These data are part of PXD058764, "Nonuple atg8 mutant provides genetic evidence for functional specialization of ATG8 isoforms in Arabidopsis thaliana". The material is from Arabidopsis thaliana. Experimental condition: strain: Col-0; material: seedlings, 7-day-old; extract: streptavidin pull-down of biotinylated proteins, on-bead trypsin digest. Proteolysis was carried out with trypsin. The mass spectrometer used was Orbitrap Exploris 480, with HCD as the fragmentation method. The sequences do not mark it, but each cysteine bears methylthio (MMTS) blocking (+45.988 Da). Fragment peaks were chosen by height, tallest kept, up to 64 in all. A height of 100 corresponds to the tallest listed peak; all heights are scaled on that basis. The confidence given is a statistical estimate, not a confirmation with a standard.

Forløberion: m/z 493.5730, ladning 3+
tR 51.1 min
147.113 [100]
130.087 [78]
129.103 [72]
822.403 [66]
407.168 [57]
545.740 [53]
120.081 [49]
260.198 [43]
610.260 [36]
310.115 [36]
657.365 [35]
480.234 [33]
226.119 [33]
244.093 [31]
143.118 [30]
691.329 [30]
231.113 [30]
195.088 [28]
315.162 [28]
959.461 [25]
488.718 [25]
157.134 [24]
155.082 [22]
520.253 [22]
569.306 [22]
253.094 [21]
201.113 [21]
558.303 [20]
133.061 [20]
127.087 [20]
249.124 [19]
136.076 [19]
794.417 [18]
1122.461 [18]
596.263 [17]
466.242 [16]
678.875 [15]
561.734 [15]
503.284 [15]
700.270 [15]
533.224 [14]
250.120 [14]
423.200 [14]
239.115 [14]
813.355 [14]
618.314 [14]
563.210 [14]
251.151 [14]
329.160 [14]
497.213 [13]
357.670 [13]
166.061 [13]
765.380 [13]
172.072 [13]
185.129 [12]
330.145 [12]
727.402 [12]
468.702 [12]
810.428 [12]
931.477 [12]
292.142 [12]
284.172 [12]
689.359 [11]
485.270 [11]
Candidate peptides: {"PGHDIHGFDNEIK": 0.99}
Molecular formula: C65H95N19O21 | Monoisotopic mass: 1477.6950 Da | Precursor mass error: +1.5 ppm | From protein: Probable disease resistance protein At5g45490 (At5g45490, Q9FHI7) | Position in protein: 57-69 | Species: Arabidopsis thaliana | Specificity: one end was not made by the enzyme | Residues the ladder does not order: none
Labelled peaks: 120.081: immonium F, 127.087: a(2), 129.103: y(1)-H2O, 130.087: y(1)-NH3, 147.113: y(1), 155.082: b(2), 195.088: int. GH, 244.093: int. NE, 251.151: int. IH, 253.094: int. HD, 260.198: y(2), 292.142: b(3), 310.115: int. GHD, 329.160: b(6)++, 357.670: b(7)++, 407.168: b(4), 423.200: int. GHDI, 480.234: y(8)++, 485.270: y(4)-H2O, 488.718: b(9)++, 503.284: y(4), 520.253: b(5), 545.740: b(10)++, 610.260: b(11)++, 618.314: y(5), 691.329: y(12)++, 765.380: y(6), 822.403: y(7), 959.461: y(8)